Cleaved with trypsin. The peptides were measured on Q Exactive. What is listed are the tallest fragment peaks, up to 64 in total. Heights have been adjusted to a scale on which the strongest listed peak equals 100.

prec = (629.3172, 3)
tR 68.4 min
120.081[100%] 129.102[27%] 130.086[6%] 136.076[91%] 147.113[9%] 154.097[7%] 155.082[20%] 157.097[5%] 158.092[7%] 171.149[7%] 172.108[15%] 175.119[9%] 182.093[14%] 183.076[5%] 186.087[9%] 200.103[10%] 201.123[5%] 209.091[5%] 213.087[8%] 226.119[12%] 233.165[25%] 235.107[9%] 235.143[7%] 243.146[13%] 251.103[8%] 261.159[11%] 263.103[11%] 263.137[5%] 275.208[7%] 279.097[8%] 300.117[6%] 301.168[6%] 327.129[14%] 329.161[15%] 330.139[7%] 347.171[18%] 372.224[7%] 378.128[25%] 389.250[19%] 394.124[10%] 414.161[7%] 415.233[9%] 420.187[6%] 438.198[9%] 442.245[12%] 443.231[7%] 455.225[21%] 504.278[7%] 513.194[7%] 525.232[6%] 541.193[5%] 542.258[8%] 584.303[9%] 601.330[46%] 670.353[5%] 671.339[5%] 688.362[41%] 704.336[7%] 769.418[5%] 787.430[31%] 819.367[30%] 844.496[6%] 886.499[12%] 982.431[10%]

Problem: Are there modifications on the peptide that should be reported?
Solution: No modifications to list.

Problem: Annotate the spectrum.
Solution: [(147.113, "y(1)+ +K"), (275.208, "y(2)+ +K"), (389.250, "y(3)+ +N"), (504.278, "y(4)+ +D"), (601.330, "y(5)+ +P"), (301.168, "y(5)++"), (688.362, "y(6)+ +S"), (787.430, "y(7)+ +V"), (886.499, "y(8)+ +V"), (200.103, "b(2)+ +QA"), (347.171, "b(3)+ +F"), (129.102, "y(1)-H2O+"), (130.086, "y(1)-NH3+"), (372.224, "y(3)-NH3+"), (584.303, "y(5)-NH3+"), (670.353, "y(6)-H2O+"), (671.339, "y(6)-NH3+"), (769.418, "y(7)-H2O+"), (182.093, "b(2)-H2O+"), (183.076, "b(2)-NH3+"), (329.161, "b(3)-H2O+"), (442.245, "b(4)-H2O+"), (443.231, "b(4)-NH3+"), (704.336, "b(6)-H2O+"), (819.367, "b(7)-H2O+"), (982.431, "b(8)-H2O+"), (172.108, "a(2)+"), (213.087, "int PD"), (233.165, "int FI-CO"), (235.107, "int FD-CO"), (235.143, "int YV-CO"), (243.146, "int NK"), (251.103, "int DY-CO"), (261.159, "int FI"), (263.103, "int FD"), (263.137, "int YV"), (279.097, "int DY"), (300.117, "int SPD"), (327.129, "int PDN"), (378.128, "int FDD"), (394.124, "int DDY"), (414.161, "int SPDN"), (455.225, "int PDNK"), (541.193, "int FDDY"), (120.081, "F immonium"), (136.076, "Y immonium")]

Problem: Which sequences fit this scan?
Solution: QAFIFDDYVVSPDNKK (0.99)

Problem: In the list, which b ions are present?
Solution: b2 and b3.